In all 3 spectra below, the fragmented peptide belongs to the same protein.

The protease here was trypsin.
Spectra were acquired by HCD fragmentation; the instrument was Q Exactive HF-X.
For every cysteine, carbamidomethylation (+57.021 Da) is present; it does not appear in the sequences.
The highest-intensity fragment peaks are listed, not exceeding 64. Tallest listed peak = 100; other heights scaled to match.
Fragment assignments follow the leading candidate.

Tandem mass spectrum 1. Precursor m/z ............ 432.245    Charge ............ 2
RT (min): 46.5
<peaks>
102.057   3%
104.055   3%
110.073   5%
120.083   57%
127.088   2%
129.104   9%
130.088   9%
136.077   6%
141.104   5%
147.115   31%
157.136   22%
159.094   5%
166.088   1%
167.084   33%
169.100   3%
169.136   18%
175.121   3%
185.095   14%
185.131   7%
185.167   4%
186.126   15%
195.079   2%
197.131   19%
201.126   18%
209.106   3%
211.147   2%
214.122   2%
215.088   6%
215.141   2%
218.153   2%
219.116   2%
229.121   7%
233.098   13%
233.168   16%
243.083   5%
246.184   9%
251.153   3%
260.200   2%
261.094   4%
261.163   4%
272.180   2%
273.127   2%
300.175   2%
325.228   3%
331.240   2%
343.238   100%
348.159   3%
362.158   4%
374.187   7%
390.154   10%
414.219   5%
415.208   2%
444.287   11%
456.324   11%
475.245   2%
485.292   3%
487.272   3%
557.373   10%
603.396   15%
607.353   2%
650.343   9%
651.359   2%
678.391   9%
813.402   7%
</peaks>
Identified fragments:
ion	m/z
y_1 +K	147.115
y_2 +V	246.184
y_3 +P	343.238
y_4 +I	456.324
y_5 +F	603.396
b_2 +EM	261.094
y_1-H2O	129.104
y_1-NH3	130.088
y_3-H2O	325.228
b_2-H2O	243.083
b_3-H2O	390.154
a_1	102.057
a_2	233.098
internal PV-CO	169.136
internal PV	197.131
internal IP	211.147
internal FI-CO	233.168
internal FI	261.163
immonium M	104.055
immonium F	120.083
Best hit: EMFIPVK (0.99)

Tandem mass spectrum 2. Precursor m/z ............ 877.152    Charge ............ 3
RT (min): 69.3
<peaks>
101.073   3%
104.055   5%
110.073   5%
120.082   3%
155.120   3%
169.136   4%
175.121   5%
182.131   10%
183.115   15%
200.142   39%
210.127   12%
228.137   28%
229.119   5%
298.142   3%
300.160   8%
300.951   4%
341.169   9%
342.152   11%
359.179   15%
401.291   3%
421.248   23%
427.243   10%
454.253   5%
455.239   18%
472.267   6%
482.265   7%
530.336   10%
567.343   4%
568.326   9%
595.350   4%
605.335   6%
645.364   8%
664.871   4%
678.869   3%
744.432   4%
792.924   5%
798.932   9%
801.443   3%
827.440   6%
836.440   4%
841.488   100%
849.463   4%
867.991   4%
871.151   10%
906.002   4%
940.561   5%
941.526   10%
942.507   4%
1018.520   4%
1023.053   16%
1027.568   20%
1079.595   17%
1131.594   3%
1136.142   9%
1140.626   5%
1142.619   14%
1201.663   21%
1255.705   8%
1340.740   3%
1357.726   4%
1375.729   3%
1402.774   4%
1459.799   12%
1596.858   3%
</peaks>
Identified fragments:
ion	m/z
y_1 +R	175.121
y_3 +IL	401.291
y_4 +E	530.336
y_5 +D	645.364
y_6 +V	744.432
y_7 +P	841.488
y_7²⁺	421.248
y_8 +V	940.561
y_10 +DS	1142.619
y_11 +L	1255.705
y_12 +F	1402.774
y_13 +G	1459.799
y_14 +H	1596.858
y_14²⁺	798.932
y_15²⁺ +T	849.463
y_16²⁺ +L	906.002
y_17²⁺ +A	941.526
y_18²⁺ +Y	1023.053
y_19²⁺ +L	1079.595
y_20²⁺ +I	1136.142
y_21²⁺ +M	1201.663
b_2 +QV	228.137
b_3 +M	359.179
b_4 +I	472.267
b_2-H2O	210.127
b_3-H2O	341.169
b_3-NH3	342.152
b_4-H2O	454.253
b_4-NH3	455.239
b_5-H2O	567.343
b_5-NH3	568.326
b_7-H2O	801.443
b_11-H2O²⁺	605.335
b_12-NH3	1357.726
b_12-H2O²⁺	678.869
b_14-H2O²⁺	792.924
b_15-H2O²⁺	836.440
a_1	101.073
a_2	200.142
p-H2O³⁺	871.151
internal LD	229.119
immonium M	104.055
immonium H	110.073
immonium F	120.082
Best hit: QVMILYALTHGFLDSVPVDEILR (0.99)

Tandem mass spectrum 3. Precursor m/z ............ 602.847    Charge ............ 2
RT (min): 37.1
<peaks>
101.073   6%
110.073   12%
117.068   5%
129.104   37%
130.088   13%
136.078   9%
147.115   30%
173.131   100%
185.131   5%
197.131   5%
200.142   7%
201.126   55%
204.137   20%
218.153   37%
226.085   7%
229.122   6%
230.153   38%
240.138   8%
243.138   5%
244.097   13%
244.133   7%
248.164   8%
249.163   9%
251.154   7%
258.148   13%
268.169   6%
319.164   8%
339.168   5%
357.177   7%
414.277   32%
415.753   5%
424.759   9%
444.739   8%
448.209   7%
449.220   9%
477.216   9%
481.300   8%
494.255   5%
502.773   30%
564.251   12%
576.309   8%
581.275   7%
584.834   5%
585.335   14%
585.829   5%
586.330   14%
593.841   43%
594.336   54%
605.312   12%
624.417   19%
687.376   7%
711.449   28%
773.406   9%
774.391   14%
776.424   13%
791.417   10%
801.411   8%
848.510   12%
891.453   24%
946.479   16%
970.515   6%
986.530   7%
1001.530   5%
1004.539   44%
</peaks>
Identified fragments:
ion	m/z
y_1 +K	147.115
y_2 +A	218.153
y_4 +PV	414.277
y_6 +PL	624.417
y_7 +S	711.449
y_8 +H	848.510
y_8²⁺	424.759
y_9²⁺ +L	481.300
b_2 +QD	244.097
b_5 +LHS	581.275
b_7 +PL	791.417
b_8²⁺ +P	444.739
y_1-H2O	129.104
y_1-NH3	130.088
y_2-H2O	200.142
y_2-NH3	201.126
y_8-H2O²⁺	415.753
b_2-H2O	226.085
b_3-H2O	339.168
b_4-NH3	477.216
b_5-NH3	564.251
b_7-H2O	773.406
b_7-NH3	774.391
b_9-NH3	970.515
a_1	101.073
p-H2O²⁺	593.841
p-NH3²⁺	594.336
internal PV	197.131
internal DL	229.122
internal LH	251.154
internal PVA	268.169
immonium H	110.073
Best hit: QDLHSPLPVAK (0.99)

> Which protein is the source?
ATP synthase subunit alpha (atpA, A0AAW9K0G7, Carnobacterium maltaromaticum).

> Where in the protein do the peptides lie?
QDLHSPLPVAK (422-432), QVMILYALTHGFLDSVPVDEILR (433-455), EMFIPVK (496-502).

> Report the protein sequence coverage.
Coverage = 41/505 residues = 8%.